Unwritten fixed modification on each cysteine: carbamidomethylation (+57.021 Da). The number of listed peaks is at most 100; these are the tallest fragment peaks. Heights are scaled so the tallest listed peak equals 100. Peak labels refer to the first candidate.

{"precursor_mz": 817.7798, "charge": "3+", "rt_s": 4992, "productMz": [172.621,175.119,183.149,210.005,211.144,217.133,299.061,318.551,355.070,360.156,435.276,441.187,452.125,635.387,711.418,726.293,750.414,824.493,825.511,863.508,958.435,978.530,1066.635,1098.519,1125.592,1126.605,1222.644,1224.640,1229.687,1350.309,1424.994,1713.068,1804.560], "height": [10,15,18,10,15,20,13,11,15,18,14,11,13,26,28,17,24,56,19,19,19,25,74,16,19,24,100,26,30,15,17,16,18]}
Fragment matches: y1 175.119 | y3 435.276 | y5 635.387 | y6 750.414 | y7 863.508 | y8 978.530 | y9 1125.592 | y10 1222.644 | b7 711.418 | b8 824.493 | b10 1066.635 | b11 1229.687 | PFD internal 360.156
ID: VRVPTTGIIEYPFDLDSIIFR
Probability: 0.99
Next best: none found
PTMs: none; Molecular formula: C115H179N27O32; Intensity explained: 58%; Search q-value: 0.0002; From protein: Guanine nucleotide-binding protein subunit alpha (RRG08_058861, A0AAE1CPV6); Protein's organism: Elysia crispata; Observed mass: 2450.318 Da; Order taken from the database: V1-G7, I9-E10, S17-I18, I19-F20

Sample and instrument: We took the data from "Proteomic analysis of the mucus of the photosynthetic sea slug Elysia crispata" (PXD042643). Biological source: Elysia crispata. Sample conditions: material: mucus; time: adult. Proteolysis: trypsin. Note that the data were acquired on Q Exactive with HCD fragmentation.